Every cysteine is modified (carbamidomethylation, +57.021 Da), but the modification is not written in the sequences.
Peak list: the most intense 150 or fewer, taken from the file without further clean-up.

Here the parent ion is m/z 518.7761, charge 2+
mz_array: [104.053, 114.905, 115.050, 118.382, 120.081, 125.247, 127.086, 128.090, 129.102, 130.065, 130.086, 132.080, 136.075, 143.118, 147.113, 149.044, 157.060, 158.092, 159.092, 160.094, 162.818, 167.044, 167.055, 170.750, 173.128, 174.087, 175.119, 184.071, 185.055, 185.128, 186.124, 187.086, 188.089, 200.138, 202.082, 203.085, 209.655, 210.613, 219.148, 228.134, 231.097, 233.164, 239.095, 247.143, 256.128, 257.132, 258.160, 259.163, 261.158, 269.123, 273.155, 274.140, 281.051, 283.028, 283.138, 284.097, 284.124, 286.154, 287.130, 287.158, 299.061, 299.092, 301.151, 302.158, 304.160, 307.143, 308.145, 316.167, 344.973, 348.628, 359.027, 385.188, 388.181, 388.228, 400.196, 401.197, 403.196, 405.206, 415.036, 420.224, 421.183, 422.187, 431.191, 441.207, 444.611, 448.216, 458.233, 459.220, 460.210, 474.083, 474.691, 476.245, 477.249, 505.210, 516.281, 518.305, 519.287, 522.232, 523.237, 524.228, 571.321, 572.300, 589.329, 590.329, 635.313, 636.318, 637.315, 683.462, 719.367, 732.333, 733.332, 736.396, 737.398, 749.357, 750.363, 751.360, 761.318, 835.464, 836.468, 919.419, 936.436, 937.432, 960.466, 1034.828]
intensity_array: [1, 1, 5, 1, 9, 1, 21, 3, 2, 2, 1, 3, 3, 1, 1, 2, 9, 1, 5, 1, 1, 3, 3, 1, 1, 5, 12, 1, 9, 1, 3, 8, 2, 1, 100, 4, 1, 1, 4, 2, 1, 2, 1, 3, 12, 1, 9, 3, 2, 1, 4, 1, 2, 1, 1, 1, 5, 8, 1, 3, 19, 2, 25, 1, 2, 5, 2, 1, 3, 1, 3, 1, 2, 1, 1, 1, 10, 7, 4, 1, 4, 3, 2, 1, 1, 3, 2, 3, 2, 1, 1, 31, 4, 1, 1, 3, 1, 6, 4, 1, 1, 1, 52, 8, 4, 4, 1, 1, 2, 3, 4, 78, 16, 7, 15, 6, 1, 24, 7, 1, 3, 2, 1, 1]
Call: SNVFLATER, very high
Error: +2.6 ppm | Cleavages seen: 7 of 8 | Precursor neutral mass: 1035.538 Da | Order not fixed by the main ion series: S1-N2
Labelled peaks:
ion	m/z
b2	202.082
y6	736.396
y5	589.329
y4	476.245
b3	301.151
y7	835.464
y6 M+1	737.398
y1	175.119
b2-NH3	185.055
immonium F	120.081
y5 M+1	590.329
y2-H2O	286.154
y3	405.206
y7 M+1	836.468
a2	174.087
b3-NH3	284.124
y4 M+1	477.249
a3	273.155
internal VF-CO	219.148
b2 M+1	203.085
internal VF	247.143
y2-H2O M+1	287.158
b4	448.216
y4-NH3	459.220
b4-NH3	431.191
y3-NH3	388.181
y2	304.160
internal FL	261.158
y4-H2O	458.233
internal FL-CO	233.164
y6-NH3	719.367
b3-H2O	283.138
internal TE	231.097
y5-NH3	572.300
y5-H2O	571.321
a4	420.224
b2-H2O	184.071
y1-NH3	158.092
internal LA	185.128
Likely also present: VWNLTNCK/2 at m/z 517.76, with y1 147.113, y2 307.143, b3 400.196, y3 421.183, y4 522.232, y5 635.313, y6 749.357

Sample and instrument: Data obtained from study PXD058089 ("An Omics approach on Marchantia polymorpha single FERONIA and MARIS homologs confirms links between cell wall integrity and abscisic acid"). Taxon: Marchantia polymorpha. Experimental condition: run type: fraction series; material: thallus with rhizoids; pooled conditions: Tak-1, Tak-2, Mpfer-1, Mpmri-1; extract: strong cation exchange fractionation; fraction: SCX fraction 8. Digested with trypsin. The instrument in this experiment was Q Exactive Plus; ions were fragmented by HCD.